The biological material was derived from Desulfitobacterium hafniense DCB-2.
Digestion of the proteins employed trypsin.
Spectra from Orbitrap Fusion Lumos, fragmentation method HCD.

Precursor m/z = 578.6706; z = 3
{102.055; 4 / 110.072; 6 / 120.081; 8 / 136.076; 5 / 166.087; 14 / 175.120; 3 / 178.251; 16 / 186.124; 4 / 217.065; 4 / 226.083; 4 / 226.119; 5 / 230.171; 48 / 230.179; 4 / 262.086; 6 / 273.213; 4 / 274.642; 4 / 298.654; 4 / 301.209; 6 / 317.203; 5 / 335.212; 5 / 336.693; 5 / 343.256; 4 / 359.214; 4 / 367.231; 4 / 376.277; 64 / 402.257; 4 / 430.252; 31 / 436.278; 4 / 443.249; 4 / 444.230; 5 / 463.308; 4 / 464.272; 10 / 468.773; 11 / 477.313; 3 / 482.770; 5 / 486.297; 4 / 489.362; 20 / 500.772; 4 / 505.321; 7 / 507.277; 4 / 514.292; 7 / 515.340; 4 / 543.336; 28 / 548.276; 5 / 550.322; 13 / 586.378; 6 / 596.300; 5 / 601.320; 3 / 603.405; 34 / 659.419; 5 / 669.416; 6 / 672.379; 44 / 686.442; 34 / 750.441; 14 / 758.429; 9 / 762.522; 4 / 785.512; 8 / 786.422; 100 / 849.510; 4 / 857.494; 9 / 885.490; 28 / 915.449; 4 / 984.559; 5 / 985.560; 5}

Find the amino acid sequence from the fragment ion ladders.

The precursor ion (m/z 578.6706, charge 3+) has a neutral mass of 1732.990 Da.

Stepping through the y ions from the C-terminus, beginning from water plus a proton (19.018):
y1 376.277: +357.259 = K(+229.16)
y2 489.362: +113.085 = L/I
y3 603.405: +114.043 = N
y4 750.441: +147.036 = M(+15.99)
y5 849.510: +99.069 = V
Remaining mass between the last y ion and MH+: 884.49 = a gap (residues unknown)

Starting from a proton (1.007), the b series reads from the N-terminus:
b1 301.209: +300.202 = A with the terminal +229.16
b2 430.252: +129.043 = E
b3 543.336: +113.084 = L/I
b4 672.379: +129.043 = E
b5 786.422: +114.043 = N
b6 885.490: +99.068 = V
b7 984.559: +99.069 = V

Sequence matched: [+229.1629]-AELENVVM[+15.9949]NLK[+229.1629] (theoretical mass 1732.980 Da). The ladders do not distinguish L from I.

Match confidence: 99%
Identified fragments:
102.055: E immonium
230.171: whole tag
262.086: int(M[+15.9949]N)
273.213: a1
301.209: b1
376.277: y1
402.257: a2
430.252: b2
489.362: y2
515.340: a3
543.336: b3
586.378: y3-NH3
603.405: y3
672.379: b4
686.442: y4-CH4SO
750.441: y4
758.429: a5
785.512: y5-CH4SO
786.422: b5
849.510: y5
857.494: a6
885.490: b6
984.559: b7
985.560: b7 M+1